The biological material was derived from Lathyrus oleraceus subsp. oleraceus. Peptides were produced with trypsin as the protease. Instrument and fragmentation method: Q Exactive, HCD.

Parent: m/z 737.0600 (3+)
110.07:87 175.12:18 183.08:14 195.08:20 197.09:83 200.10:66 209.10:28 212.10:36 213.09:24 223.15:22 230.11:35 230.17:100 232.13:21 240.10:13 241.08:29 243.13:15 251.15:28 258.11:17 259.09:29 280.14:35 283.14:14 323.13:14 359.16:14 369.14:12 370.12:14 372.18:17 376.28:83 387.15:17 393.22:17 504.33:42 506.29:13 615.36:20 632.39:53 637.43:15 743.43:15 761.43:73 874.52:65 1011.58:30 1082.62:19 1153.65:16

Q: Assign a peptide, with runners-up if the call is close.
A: [Acetyl]-TAQTQEELLAAHLEQQK[TMT6plex]
Match confidence: very strong, 99%
Next best: none

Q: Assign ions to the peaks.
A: 230.17 whole tag, 110.07 immonium H, 376.28 y1, 197.09 b2-H2O, 761.43 y4, 200.10 internal AQ, 874.52 y5, 632.39 y3, 504.33 y2, 212.10 internal QT-H2O, 280.14 internal AAH, 230.11 internal QT, 1011.58 y6, 259.09 internal EE, 241.08 internal EE-H2O, 209.10 internal AH, 251.15 internal HL, 223.15 internal HL-CO, 615.36 y3-NH3, 1082.62 y7, 372.18 internal EEL, 393.22 internal LAAH, 258.11 internal QE, 387.15 internal QEE, 1153.65 y8, 243.13 internal EL, 743.43 y4-H2O, 359.16 internal TQE, 506.29 y6++, 240.10 internal QE-H2O, 369.14 internal QEE-H2O